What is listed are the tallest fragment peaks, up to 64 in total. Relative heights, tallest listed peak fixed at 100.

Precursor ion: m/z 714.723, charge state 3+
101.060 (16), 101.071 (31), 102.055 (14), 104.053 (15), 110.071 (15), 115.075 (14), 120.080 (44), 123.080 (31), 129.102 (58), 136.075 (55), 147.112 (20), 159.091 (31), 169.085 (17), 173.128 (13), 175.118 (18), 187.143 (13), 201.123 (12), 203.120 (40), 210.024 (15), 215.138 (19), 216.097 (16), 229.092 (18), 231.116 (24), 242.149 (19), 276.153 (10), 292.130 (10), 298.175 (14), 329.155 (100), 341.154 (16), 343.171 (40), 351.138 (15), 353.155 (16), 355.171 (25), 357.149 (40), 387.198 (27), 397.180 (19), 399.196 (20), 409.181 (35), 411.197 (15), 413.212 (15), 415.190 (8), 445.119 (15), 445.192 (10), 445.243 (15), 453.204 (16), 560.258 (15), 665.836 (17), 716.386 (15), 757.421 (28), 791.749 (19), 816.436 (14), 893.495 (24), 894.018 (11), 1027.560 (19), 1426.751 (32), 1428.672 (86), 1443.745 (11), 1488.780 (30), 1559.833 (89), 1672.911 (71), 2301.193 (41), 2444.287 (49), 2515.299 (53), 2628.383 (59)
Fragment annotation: 101.071 = imm(Q) | 102.055 = imm(E) | 129.102 = y1-18 | 136.075 = imm(Y) | 147.112 = y1 | 229.092 = b2 | 242.149 = int. IAG | 276.153 = y2 | 329.155 = a3 | 357.149 = b3 | 397.180 = int. QGPN | 453.204 = b4-17 | 716.386 = y12^2 | 893.495 = y16^2 | 1027.560 = y9 | 1488.780 = y13 | 1559.833 = y14 | 1672.911 = y15
Sequences that fit:
- NNQLIAGYLQGPNIKLEEK, probability 0.99
Molecular formula: C95H156N26O30
Monoisotopic mass: 2141.1481 Da
Backbone bonds with an ion: 9 of 18
Protein's organism: Mus musculus
Precursor neutral mass: 2141.147 Da
Order not shown by the fragments: Y8-Q10, G11-E17

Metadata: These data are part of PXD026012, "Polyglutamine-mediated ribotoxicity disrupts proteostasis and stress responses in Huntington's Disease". Organisms in this study: Homo sapiens and Mus musculus. Sample conditions: method: HCD, Orbitrap MS/MS peak list (MaxQuant). Protein cleavage by trypsin. Fragment peaks have been charge-reduced to 1+ wherever their charge could be determined.